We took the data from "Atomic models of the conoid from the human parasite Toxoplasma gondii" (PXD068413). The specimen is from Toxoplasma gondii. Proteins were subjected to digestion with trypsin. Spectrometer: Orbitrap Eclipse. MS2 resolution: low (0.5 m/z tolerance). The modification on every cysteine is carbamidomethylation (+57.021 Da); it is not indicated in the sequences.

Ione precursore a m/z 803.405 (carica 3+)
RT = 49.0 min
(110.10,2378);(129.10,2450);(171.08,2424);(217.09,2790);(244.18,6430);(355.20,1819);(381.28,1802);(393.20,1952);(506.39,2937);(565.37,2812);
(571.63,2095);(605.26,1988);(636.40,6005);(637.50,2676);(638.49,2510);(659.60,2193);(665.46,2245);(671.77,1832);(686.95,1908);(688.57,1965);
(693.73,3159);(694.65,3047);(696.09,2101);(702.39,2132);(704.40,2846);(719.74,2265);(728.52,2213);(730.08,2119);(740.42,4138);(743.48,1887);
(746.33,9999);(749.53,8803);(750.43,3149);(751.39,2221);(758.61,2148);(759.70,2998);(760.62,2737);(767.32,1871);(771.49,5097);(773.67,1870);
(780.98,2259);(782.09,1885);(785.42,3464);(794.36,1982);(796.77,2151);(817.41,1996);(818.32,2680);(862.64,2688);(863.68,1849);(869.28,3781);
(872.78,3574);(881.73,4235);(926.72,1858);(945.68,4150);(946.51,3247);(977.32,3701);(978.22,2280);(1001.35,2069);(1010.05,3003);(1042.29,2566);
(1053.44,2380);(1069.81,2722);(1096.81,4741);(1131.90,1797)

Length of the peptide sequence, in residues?
Residue count: 22.

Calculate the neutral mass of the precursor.
A neutral mass of 2407.193 Da follows from (m/z − 1.00728) × 3.

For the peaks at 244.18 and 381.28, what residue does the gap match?
Peak-to-peak difference 137.10; matches histidine (H), residue mass 137.06.

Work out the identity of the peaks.
ion	m/z
y2	244.18
y3	381.28
y5	565.37
y6	636.40
y7	749.53
y8	862.64
y15++	817.41
y16++	881.73
y17++	945.68
y19+++	702.39
y20++	1096.81
b2	217.09
b13++	693.73
b21++	1131.90
y1-H2O	129.10
immonium H	110.10
y6 iso1	637.50
y7 iso1	750.43
y8 iso1	863.68

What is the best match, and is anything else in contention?
#1 TDSSQQQRPAADTCIIAALHPK: 99%